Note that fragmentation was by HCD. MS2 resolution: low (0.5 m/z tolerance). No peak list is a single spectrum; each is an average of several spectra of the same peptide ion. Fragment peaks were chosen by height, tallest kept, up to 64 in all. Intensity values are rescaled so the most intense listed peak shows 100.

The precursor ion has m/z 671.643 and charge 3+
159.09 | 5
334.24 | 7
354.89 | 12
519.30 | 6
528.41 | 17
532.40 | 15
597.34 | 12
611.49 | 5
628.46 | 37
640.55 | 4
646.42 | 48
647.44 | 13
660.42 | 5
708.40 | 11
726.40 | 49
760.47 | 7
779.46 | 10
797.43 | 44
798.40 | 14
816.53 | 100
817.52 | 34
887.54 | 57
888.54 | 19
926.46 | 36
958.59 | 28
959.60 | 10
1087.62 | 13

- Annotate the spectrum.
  {"y4": 532.40, "y5": 646.42, "y7": 816.53, "y8": 887.54, "y9": 958.59, "y10": 1087.62, "b6": 597.34, "b7": 726.40, "b8": 797.43, "b9": 926.46, "b10^2": 528.41, "b3-H2O": 334.24, "b7-H2O": 708.40, "b7-H2O^2": 354.89, "b10-H2O^2": 519.30, "y5 iso1": 647.44, "b8 iso1": 798.40, "y7 iso1": 817.52, "y8 iso1": 888.54, "y9 iso1": 959.60}

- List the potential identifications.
  1) HDVSASEAEEAAGINVEER, probability 99%

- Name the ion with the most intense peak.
  m/z 816.53 corresponds to y7, i.e. the last 7 residues (GINVEER), charge 1+.

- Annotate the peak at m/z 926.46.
  For m/z 926.46, the assignment is b9: the first 9 residues (HDVSASEAE), charge 1+.

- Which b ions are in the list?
  b6, b7, b8, b9 and b10.

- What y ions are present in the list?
  y4, y5, y7, y8, y9 and y10.